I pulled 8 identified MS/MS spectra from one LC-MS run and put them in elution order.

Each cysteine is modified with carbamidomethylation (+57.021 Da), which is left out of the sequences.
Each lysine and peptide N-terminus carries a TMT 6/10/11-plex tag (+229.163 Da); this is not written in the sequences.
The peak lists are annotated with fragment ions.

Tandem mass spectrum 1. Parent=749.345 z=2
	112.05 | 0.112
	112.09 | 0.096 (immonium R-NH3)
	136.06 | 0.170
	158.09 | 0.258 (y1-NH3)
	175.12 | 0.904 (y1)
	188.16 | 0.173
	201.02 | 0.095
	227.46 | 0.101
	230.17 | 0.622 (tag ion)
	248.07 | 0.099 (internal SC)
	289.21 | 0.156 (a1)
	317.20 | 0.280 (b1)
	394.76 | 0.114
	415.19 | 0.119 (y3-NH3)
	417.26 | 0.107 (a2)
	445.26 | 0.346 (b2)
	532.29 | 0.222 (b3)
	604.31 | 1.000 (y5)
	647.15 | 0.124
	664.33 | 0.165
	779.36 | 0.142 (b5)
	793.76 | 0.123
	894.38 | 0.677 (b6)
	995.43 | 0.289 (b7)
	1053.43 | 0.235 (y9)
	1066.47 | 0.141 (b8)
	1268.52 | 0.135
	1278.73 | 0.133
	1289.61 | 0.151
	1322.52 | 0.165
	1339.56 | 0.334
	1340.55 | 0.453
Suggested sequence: SQSCSDTAQER
Chance of being right: 0.99

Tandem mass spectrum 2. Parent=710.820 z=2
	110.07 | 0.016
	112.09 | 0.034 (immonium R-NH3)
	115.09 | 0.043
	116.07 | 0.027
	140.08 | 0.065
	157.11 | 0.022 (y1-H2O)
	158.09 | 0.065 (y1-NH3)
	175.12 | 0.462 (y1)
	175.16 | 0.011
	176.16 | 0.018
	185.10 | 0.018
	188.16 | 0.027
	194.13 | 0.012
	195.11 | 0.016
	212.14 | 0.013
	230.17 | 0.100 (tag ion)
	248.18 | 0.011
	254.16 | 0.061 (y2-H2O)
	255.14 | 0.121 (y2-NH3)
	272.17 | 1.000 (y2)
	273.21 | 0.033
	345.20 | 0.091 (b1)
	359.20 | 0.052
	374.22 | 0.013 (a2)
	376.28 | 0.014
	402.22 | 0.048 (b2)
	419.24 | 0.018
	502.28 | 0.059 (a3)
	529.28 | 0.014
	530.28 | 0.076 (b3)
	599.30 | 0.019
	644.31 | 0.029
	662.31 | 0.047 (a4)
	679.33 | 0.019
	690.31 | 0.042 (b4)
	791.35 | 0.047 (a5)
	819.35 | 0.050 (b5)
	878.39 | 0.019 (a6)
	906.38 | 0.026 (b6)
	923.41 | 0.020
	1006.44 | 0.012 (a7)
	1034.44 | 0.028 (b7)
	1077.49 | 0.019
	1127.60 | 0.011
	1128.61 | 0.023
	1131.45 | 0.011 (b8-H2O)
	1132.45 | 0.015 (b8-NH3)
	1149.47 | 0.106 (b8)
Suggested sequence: DGQCESQDPR
Chance of being right: 0.99

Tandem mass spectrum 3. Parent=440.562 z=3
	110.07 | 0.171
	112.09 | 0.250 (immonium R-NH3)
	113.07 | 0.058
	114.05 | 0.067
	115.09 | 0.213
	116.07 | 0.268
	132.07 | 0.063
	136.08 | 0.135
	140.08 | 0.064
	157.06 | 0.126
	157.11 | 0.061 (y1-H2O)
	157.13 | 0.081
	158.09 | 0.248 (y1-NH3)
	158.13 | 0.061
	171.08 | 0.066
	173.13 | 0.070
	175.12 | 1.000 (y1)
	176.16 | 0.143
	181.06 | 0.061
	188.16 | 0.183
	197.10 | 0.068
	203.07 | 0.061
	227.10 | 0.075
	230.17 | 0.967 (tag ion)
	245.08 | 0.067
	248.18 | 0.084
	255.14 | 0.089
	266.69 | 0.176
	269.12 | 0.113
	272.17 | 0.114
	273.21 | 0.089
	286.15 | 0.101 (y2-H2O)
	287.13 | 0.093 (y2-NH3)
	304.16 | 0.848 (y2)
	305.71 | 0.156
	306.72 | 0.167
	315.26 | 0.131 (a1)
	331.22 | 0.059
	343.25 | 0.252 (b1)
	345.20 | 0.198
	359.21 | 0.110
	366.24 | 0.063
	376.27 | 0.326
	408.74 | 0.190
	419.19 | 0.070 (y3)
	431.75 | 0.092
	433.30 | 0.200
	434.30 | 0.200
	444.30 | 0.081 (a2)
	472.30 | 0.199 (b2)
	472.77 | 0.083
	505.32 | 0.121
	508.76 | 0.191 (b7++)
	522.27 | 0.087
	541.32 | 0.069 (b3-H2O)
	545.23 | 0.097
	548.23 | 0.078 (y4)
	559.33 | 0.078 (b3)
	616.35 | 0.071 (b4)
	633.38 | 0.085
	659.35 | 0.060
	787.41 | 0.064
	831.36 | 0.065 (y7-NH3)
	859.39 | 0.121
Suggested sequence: LESGREDER
Chance of being right: 0.99

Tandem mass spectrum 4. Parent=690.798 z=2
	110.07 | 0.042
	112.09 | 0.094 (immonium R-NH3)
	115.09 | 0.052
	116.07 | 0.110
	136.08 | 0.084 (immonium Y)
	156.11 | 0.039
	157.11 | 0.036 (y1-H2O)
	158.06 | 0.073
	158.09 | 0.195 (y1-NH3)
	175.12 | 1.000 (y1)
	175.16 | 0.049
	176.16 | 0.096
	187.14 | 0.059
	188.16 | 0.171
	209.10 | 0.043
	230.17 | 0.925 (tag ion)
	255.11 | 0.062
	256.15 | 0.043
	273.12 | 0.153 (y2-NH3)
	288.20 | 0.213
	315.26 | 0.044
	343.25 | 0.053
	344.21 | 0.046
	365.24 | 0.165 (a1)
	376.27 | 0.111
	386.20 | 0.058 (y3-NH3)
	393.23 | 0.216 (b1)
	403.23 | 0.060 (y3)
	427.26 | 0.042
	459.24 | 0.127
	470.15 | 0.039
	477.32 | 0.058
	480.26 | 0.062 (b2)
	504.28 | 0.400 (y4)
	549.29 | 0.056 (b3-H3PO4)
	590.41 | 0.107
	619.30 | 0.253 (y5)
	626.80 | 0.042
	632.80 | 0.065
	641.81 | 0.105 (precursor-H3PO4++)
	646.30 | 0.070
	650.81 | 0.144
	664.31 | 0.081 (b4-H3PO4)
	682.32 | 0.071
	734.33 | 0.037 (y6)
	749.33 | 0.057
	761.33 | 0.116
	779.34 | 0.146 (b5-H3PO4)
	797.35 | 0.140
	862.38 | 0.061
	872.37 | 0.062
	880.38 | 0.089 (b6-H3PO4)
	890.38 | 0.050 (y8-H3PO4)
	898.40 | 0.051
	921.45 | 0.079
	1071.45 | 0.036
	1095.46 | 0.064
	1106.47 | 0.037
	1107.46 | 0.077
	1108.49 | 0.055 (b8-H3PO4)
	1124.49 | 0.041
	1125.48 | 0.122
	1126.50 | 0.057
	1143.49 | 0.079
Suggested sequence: YSS(ph)DDTLDR
Chance of being right: 0.98

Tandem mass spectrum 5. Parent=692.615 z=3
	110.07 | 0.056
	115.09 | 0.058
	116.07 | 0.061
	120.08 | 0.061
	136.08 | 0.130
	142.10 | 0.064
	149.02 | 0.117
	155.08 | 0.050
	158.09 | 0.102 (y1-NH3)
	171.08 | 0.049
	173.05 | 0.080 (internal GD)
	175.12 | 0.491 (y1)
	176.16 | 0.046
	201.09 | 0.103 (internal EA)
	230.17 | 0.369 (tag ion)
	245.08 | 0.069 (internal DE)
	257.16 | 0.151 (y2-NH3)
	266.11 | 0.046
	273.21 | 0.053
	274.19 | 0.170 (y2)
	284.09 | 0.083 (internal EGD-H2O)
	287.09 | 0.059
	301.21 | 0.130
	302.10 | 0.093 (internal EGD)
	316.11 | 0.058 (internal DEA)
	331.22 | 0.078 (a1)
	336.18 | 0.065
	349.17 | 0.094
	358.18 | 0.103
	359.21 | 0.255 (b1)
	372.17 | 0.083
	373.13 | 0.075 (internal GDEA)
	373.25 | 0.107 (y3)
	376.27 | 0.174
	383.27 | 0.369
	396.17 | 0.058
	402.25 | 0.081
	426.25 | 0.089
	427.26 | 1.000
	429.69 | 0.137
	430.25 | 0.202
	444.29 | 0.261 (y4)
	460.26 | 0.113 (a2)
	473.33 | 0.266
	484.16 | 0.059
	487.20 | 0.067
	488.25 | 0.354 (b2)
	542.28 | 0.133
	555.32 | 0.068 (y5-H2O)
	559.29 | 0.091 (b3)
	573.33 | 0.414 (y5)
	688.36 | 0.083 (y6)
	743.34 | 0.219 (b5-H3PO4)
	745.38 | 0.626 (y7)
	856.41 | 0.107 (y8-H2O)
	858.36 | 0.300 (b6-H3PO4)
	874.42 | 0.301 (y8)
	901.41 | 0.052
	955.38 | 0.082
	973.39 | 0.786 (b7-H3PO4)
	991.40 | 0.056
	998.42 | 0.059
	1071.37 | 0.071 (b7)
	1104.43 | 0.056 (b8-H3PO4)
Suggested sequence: EEAS(ph)DDDMEGDEAVVR
Chance of being right: 0.99

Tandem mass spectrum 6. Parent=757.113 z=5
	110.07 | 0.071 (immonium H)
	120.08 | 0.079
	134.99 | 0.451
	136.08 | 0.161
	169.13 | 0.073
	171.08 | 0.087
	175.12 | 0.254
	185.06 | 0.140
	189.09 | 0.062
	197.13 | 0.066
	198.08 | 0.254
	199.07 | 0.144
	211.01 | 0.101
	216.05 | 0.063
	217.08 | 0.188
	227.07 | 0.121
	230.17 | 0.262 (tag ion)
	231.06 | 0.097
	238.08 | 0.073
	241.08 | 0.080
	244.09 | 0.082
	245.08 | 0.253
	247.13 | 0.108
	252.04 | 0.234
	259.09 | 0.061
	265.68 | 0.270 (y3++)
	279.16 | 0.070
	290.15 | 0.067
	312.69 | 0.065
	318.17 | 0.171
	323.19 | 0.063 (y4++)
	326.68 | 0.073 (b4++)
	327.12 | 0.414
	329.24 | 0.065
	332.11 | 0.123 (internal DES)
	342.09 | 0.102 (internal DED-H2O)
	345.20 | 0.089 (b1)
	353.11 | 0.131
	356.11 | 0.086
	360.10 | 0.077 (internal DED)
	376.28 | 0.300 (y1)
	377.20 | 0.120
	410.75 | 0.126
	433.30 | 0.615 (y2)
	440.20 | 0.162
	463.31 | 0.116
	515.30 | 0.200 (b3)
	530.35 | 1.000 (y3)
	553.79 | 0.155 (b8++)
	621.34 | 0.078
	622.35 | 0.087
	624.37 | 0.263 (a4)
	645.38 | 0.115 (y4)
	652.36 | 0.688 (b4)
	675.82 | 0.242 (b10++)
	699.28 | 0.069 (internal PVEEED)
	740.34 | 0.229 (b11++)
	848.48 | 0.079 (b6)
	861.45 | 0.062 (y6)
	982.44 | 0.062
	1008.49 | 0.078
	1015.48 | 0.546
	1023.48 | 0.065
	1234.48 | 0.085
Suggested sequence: DLGHPVEEEDELES(ph)GDQEDEDDESEDPGK
Chance of being right: 0.85
Other possibilities: other (prob. 0.15)

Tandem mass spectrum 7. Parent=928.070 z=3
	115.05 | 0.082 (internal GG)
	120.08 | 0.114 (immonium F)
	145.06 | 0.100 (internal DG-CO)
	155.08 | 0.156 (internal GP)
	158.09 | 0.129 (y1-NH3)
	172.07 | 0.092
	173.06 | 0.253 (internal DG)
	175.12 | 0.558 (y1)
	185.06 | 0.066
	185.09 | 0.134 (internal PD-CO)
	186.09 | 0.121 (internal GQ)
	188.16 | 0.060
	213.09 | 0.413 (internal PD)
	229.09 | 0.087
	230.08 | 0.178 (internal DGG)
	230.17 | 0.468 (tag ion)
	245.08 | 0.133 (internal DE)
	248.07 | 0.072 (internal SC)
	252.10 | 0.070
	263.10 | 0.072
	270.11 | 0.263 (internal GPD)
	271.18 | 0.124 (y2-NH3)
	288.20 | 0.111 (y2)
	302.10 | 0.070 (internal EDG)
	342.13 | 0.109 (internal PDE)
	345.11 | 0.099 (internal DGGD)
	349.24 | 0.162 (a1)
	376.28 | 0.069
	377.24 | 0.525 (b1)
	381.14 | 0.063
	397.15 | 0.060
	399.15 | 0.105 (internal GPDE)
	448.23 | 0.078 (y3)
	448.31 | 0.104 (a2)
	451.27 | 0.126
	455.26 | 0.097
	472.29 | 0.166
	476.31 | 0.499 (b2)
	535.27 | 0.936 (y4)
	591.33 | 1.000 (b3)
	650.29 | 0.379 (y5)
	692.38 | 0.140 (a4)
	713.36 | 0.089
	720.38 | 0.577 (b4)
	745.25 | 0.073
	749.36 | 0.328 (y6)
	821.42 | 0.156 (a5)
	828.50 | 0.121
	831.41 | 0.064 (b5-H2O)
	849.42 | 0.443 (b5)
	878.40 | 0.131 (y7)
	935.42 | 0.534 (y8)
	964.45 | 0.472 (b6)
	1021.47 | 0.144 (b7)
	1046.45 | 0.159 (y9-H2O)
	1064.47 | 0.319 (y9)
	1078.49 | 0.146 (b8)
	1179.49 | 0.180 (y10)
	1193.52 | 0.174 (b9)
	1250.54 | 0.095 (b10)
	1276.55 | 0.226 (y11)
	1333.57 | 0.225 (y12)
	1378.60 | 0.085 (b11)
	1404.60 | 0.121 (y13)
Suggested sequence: FVDEEDGGDGQAGPDEGEVDSCLR
Chance of being right: 0.99

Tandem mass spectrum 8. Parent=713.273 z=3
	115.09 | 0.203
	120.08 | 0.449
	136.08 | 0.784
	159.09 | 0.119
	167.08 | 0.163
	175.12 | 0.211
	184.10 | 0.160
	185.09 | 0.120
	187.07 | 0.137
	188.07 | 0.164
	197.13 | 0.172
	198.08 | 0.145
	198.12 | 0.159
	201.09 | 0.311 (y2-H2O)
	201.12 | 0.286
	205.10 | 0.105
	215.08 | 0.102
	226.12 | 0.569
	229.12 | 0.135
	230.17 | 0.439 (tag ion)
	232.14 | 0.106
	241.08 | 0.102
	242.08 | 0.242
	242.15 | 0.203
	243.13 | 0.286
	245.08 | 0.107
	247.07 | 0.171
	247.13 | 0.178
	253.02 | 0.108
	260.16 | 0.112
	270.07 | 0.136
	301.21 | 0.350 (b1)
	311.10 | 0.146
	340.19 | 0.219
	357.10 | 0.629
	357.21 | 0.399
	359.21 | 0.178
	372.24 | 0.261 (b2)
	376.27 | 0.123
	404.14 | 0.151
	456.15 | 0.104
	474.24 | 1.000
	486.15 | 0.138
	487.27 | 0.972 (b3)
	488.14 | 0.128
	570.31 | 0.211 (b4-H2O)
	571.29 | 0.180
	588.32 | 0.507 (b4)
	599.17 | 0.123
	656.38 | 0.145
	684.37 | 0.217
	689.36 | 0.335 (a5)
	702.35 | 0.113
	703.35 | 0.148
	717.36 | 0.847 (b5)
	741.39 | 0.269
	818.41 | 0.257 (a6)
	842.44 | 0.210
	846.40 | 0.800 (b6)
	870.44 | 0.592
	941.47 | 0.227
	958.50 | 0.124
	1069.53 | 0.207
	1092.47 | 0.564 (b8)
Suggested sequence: AADTEEMDIEMDS(ph)GDEA
Chance of being right: 0.90

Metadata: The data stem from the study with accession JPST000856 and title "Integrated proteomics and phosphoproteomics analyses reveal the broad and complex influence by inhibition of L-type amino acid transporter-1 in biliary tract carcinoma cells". Sample from Homo sapiens. Proteins were proteolysed with trypsin. Acquired on Q Exactive.